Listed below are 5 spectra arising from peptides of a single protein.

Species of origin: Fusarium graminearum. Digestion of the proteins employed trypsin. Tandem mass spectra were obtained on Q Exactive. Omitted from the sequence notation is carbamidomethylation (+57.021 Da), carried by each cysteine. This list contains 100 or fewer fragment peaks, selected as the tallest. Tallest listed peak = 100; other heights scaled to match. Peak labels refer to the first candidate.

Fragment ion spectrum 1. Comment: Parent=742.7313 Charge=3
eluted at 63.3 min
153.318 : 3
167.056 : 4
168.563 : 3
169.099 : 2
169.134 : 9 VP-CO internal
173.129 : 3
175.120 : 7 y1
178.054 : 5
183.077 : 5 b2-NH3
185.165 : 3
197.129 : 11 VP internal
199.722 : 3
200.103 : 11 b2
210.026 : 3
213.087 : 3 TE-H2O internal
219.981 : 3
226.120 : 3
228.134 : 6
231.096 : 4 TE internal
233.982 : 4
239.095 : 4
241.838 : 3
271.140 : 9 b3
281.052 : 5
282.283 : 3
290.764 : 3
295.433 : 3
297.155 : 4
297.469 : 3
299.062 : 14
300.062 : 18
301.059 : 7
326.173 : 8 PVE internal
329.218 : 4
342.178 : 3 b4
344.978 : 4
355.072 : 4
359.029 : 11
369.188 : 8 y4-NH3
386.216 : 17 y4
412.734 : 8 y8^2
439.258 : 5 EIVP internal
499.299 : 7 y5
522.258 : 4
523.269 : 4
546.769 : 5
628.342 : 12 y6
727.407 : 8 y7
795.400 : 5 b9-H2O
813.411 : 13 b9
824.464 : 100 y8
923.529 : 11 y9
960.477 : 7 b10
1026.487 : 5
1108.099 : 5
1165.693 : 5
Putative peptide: AQAATEAGLFTEIVPVEIPGGR
Match probability: 0.99
Next best: nothing close

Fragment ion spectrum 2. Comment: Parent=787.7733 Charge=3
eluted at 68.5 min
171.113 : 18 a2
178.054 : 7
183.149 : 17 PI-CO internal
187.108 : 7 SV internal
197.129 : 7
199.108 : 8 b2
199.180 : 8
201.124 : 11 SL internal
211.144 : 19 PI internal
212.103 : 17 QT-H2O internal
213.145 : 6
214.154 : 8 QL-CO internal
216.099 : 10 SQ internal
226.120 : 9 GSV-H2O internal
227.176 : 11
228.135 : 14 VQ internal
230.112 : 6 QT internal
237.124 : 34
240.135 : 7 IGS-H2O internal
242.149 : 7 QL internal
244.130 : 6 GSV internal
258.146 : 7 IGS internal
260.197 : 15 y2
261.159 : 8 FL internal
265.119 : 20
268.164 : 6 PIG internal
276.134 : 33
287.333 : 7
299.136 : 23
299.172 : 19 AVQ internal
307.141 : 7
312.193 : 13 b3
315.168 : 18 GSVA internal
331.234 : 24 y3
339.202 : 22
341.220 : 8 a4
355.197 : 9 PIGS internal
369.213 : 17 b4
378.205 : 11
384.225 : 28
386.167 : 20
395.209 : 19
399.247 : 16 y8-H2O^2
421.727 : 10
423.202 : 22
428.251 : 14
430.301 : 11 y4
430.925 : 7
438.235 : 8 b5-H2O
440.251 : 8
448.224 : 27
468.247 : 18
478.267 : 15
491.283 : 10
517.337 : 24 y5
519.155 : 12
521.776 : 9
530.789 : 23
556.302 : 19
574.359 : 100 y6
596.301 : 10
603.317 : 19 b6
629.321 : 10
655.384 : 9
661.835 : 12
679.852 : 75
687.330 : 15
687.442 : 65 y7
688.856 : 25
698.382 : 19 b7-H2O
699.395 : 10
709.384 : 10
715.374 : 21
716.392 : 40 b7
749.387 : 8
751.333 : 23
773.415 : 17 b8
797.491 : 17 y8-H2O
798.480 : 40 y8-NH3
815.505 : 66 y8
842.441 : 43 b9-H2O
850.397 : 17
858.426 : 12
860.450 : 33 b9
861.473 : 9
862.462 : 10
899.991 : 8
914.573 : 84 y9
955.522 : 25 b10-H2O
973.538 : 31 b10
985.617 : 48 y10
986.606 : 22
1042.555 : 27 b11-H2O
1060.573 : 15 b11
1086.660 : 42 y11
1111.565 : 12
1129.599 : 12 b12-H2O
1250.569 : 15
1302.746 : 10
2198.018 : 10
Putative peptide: TPIGSFLGSLSSQTAVQLGSVAIK
Match probability: 0.98
Next best: nothing close

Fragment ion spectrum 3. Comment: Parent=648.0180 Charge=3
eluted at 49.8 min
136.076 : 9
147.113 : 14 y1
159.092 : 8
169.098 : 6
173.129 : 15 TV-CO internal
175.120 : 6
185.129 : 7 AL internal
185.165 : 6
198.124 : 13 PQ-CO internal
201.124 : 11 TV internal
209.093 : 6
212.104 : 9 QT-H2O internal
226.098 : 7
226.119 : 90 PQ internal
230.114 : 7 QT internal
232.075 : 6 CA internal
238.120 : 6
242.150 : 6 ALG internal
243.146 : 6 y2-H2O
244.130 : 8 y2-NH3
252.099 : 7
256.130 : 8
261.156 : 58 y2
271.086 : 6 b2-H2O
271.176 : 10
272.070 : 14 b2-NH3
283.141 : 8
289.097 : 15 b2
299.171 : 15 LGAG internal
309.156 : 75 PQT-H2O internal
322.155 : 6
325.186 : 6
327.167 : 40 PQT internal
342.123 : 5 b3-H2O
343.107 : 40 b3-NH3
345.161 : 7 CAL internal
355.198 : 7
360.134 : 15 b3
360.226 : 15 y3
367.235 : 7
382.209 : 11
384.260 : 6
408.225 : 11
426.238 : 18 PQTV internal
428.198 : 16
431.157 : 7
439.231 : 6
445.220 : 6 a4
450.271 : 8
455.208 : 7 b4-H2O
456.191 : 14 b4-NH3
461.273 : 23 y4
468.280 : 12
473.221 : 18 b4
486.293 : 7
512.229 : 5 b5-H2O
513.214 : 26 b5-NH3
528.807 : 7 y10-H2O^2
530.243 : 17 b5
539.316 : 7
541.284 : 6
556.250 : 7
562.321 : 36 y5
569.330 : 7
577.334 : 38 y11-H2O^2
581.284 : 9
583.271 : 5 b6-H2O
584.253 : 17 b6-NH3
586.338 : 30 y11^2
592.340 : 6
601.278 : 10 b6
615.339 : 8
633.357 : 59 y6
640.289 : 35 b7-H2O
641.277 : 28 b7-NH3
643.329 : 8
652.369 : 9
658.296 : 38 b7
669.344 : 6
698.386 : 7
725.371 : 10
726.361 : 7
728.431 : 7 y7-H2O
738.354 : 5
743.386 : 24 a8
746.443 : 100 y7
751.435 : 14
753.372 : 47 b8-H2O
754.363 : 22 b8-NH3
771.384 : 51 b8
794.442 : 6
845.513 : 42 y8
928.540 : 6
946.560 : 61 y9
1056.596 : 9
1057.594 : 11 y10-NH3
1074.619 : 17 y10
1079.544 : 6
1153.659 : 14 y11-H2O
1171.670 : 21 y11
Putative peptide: QCALGAGLPQTVIATTVNK
Match probability: 0.99
Next best: nothing close

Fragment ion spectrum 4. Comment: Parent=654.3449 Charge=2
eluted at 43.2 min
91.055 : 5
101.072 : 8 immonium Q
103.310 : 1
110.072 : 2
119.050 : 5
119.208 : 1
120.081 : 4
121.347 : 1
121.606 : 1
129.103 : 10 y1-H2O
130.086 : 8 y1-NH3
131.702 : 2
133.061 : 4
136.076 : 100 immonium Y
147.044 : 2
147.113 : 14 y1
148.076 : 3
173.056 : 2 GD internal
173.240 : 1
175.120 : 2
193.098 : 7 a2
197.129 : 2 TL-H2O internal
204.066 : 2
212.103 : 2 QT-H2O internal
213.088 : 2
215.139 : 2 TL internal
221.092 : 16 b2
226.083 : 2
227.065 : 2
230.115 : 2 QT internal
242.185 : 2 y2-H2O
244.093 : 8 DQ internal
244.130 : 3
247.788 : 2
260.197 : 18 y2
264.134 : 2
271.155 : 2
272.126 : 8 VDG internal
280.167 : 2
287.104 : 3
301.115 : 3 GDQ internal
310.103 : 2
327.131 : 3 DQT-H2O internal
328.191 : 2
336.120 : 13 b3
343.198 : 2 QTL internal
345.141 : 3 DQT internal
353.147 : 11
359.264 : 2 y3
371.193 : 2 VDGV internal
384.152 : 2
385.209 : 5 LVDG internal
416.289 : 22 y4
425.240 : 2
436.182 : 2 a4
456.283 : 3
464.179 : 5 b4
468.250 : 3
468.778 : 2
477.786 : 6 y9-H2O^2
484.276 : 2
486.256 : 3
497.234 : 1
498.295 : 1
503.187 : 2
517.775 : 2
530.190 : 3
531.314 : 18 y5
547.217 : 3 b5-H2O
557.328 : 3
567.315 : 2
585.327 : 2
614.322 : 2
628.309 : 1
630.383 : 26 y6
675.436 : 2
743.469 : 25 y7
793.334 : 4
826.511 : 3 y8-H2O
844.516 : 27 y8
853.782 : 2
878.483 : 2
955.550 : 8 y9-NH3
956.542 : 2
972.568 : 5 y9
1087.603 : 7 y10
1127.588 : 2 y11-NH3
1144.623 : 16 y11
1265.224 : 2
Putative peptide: YGDQTLVDGVLK
Match probability: 0.99
Next best: nothing close

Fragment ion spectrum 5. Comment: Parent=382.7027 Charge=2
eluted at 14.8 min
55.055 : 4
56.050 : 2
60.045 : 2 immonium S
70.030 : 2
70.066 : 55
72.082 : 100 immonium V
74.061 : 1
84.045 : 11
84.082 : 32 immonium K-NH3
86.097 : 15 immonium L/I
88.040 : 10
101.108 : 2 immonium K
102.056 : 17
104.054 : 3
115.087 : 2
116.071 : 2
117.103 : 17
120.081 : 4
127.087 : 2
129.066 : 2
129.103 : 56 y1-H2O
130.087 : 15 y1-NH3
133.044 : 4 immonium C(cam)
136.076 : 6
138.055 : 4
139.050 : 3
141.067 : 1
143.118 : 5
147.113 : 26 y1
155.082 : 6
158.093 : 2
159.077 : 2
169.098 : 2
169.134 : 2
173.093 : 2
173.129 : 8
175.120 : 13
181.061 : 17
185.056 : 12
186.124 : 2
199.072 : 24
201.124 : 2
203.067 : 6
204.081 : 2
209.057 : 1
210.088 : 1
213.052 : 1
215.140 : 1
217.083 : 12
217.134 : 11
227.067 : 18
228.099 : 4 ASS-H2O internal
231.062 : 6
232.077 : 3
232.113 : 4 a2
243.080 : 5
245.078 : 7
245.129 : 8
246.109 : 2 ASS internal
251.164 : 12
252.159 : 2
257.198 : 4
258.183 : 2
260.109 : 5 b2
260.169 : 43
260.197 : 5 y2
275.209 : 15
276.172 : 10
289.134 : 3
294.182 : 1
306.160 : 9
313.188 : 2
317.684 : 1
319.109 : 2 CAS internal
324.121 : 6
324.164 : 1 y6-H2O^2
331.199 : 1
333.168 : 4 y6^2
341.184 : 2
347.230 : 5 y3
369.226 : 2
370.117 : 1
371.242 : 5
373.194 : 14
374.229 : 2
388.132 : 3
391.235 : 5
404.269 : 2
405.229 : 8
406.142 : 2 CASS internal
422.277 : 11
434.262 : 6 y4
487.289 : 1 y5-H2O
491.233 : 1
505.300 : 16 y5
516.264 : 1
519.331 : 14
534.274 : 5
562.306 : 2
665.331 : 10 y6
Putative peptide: VCASSLK
Match probability: 0.99
Next best: nothing close

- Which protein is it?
  Acetyl-CoA acetyltransferase ERG10, cytosolic (ERG10, I1RY81, Gibberella zeae).

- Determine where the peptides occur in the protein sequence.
  TPIGSFLGSLSSQTAVQLGSVAIK (15-38), QCALGAGLPQTVIATTVNK (71-89), VCASSLK (90-96), YGDQTLVDGVLK (137-148), AQAATEAGLFTEIVPVEIPGGR (189-210).

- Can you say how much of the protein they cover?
  21% of the protein: 84 of 396 residues.